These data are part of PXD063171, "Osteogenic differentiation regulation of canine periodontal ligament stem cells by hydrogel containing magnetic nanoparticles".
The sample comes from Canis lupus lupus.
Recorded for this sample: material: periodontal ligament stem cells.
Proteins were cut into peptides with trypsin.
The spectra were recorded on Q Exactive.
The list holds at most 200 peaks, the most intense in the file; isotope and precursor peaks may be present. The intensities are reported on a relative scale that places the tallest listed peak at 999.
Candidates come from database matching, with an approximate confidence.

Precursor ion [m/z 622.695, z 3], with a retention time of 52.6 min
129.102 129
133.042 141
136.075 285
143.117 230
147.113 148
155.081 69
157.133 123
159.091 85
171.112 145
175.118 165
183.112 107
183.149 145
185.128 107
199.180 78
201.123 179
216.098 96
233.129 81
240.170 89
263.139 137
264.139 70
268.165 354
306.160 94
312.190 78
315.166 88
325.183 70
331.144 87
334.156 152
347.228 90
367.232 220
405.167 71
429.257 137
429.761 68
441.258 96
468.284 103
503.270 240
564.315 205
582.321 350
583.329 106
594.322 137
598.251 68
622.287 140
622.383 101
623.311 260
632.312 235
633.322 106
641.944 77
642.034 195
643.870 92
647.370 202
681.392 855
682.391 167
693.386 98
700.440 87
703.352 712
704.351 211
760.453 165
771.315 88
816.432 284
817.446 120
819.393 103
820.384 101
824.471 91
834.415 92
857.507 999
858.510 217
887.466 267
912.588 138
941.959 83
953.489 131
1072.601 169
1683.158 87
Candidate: (+26.02)-LQVTNVLSQPLTQATVK (0.90)
Modified residues: an acetaldehyde adduct on the N-terminus
Share of listed intensity explained: 43%
Cleavages seen: 11 of 16
Protein's organism: Canis lupus
Observed mass: 1865.063 Da
Stretches of unproven order: L1-Q2, S8-Q9, T12-A14, T15-V16
Fragment assignments: y1 147.113, y3 347.228, y6 647.370, y7 760.453, y8 857.507, y8++ 429.257, y10 1072.601, b2 268.165, b3 367.232, b4 468.284, b5 582.321, b6 681.392, y1-H2O 129.102, y4-NH3++ 201.123, b5-H2O 564.315, a2 240.170, internal TN 216.098, internal PLT 312.190, internal VTN 315.166, y8++ iso1 429.761, b5 iso1 583.329, b6 iso1 682.391, y8 iso1 858.510